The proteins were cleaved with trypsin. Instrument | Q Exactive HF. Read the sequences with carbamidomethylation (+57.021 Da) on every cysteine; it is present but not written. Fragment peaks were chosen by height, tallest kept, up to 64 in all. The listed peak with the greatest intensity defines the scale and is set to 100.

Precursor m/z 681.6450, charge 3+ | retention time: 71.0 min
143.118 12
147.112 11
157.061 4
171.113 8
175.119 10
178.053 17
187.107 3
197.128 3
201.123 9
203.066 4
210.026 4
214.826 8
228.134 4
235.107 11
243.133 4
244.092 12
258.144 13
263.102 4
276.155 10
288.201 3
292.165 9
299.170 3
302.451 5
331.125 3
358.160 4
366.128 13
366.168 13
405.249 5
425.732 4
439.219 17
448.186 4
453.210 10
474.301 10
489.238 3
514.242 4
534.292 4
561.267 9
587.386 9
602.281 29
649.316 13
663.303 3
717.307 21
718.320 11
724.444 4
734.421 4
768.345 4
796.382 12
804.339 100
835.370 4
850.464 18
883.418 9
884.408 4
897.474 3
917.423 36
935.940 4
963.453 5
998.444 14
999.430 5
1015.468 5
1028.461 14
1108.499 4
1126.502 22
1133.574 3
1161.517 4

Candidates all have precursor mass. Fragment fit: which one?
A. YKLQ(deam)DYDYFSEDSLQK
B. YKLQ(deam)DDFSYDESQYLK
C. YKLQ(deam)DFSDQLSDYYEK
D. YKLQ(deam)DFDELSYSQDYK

It is C, YKLQ(deam)DFSDQLSDYYEK. Matched b and y ions per candidate: 5 for A, 7 for B, 15 for C and 6 for D.

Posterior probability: 99%
Fragment ions:
y1: 147.112
y2: 276.155
y3: 439.219
y4: 602.281
y5: 717.307
y6: 804.339
y7: 917.423
b2: 292.165
b3: 405.249
b4: 534.292
b5: 649.316
b6: 796.382
b7: 883.418
b8: 998.444
b9: 1126.502
y2-H2O: 258.144
y8-NH3: 1028.461
y8-H2O^2: 514.242
b9-H2O: 1108.499
LS internal: 201.123
SD internal: 203.066
FS internal: 235.107
LQ(deam) internal: 243.133
DQ internal: 244.092
DF internal: 263.102
SDQ internal: 331.125
LQ(deam)D internal: 358.160
SDY internal: 366.128